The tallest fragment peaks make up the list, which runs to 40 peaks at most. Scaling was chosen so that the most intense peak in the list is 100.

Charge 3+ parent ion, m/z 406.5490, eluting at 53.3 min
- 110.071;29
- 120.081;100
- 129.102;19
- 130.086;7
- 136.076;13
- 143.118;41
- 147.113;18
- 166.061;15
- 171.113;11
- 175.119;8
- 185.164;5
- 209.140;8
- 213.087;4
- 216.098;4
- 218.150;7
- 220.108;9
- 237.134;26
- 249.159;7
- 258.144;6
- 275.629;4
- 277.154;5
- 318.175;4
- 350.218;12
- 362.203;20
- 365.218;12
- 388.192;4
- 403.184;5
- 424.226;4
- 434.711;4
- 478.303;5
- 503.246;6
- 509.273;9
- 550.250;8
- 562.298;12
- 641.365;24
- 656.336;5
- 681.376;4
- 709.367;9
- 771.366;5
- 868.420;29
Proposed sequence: LVHPDFFSQK (99%)
Mods: none
Molecular formula: C58H84N14O15
Calculated mass: 1216.6241 Da
Mass error: +0.9 ppm
Matched intensity: 65%
Bonds covered: 7 of 9
Protein match: HscB mitochondrial iron-sulfur cluster co-chaperone (Hscb, A0A8I6A2K9)
Organism: Rattus norvegicus
Observed mass: 1216.625 Da
Peak annotations: 110.071 [imm H]; 120.081 [imm F]; 129.102 [y1-H2O]; 130.086 [y1-NH3]; 147.113 [y1]; 185.164 [a2]; 209.140 [internal VH-CO]; 213.087 [internal PD]; 216.098 [internal SQ]; 237.134 [internal VH]; 258.144 [y2-NH3]; 350.218 [b3]; 362.203 [y3]; 434.711 [y7^2+]; 503.246 [y8^2+]; 509.273 [y4]; 562.298 [b5]; 656.336 [y5]; 681.376 [a6]; 709.367 [b6]; 771.366 [y6]; 868.420 [y7]

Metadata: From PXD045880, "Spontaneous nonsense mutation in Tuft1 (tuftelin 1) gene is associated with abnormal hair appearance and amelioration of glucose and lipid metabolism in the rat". Organism(s): Rattus norvegicus. The study asks how a spontaneous nonsense mutation in the Tuft1 gene, found in the BXH6 recombinant inbred rat strain, affects glucose and lipid metabolism. Liver proteomes of four wild-type and four Tuft1 mutant BXH6 rats were compared by label-free DDA proteomics. Liver powder solubilised in 1% SDS, reduced with TCEP, alkylated with MMTS, SP4 cleanup, Lys-C/trypsin digestion, C18 desalting; 50 cm C18 nanoLC, 120 min gradient, Orbitrap Exploris 480 DDA with FAIMS (-40/-60 V). The sample: strain: BXH6 recombinant inbred; material: liver; genotype: Tuft1 nonsense mutant. The protein sample was treated with trypsin for digestion. The instrument in this experiment was Orbitrap Exploris 480; ions were fragmented by HCD.